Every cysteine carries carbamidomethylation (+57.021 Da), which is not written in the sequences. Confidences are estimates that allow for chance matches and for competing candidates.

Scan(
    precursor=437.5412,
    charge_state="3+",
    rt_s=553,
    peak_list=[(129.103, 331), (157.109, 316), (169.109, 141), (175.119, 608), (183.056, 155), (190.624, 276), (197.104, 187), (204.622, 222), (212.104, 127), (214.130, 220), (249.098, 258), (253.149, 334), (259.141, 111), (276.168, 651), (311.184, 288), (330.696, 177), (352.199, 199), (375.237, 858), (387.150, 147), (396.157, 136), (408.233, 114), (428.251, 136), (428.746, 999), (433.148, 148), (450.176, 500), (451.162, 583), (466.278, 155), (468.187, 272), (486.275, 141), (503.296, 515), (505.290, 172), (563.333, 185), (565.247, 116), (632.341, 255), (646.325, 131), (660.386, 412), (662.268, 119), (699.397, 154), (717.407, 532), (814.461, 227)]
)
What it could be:
* QHSDPNEQVTR (99%)
Theoretical neutral mass: 1309.6011 Da
Precursor error: +0.5 ppm
Matched intensity: 47%
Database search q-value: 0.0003
Source protein: Transcription factor AP-2-alpha (TFAP2A, P05549)
Species: Homo sapiens
Neutral mass: 1309.602 Da
Order not shown by the fragments: Q1-D4
Fragment matches:
157.109	y1-H2O
175.119	y1
212.104	internal PN
249.098	b2-NH3
259.141	y2-NH3
276.168	y2
375.237	y3
396.157	b7-NH3(2+)
450.176	b4-H2O
451.162	b4-NH3
468.187	b4
486.275	y4-NH3
503.296	y4
565.247	b5
632.341	y5
Probable second peptide in the scan: RGPPPPPR (2+, m/z 437.26): b2 214.130, b3 311.184, y4 466.278, b5 505.290, y5 563.333, y6 660.386, b7 699.397, y7 717.407

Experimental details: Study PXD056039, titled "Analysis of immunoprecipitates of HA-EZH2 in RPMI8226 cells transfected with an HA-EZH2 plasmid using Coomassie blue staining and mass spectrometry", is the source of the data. The analysed material came from Homo sapiens. The sample: strain: RPMI8226; material: myeloma cell line immunoprecipitate; genotype: transfected with HA-EZH2 plasmid; treatment: anti-HA immunoprecipitation (bait HA-EZH2); extract: anti-HA immunoprecipitate, SDS-PAGE gel band, trypsin digest. The peptides result from digestion with trypsin. The instrument was LTQ Orbitrap, and the fragmentation method was HCD.